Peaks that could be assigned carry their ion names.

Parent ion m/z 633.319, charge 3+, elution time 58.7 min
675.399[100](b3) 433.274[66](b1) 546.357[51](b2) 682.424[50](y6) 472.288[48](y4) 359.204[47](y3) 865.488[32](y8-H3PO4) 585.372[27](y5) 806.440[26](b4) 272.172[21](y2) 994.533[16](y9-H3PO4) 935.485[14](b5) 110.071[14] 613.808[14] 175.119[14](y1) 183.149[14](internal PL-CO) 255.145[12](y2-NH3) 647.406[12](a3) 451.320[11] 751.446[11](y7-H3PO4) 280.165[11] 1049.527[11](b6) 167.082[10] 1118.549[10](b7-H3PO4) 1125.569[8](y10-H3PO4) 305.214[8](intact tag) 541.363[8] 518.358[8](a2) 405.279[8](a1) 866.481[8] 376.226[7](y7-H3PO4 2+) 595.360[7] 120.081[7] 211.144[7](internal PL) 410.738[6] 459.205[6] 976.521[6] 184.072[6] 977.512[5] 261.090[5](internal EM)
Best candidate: (tmtpro)-QLEMENS(ph)PLLSPR (99%)
Explained intensity: 84%; Bonds covered: 12 of 12; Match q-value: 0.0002; Protein match: Band 4.1-like protein 5 (EPB41L5, Q9HCM4); Position in protein: 511-523; Neutral mass: 1896.935 Da; Order taken from the database: none

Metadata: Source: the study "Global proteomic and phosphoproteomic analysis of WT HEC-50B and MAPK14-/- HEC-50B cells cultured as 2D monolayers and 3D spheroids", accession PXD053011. Source organism: Homo sapiens. Recorded for this sample: strain: HEC-50B; material: cells; time: 12 days culture; extract: phosphopeptides (Fe-NTA enrichment); mixed conditions: wild type and MAPK14 knockout, 2D monolayer and 3D spheroid; fraction: 1. Enzyme: trypsin. Instrument: Orbitrap Exploris 480, HCD.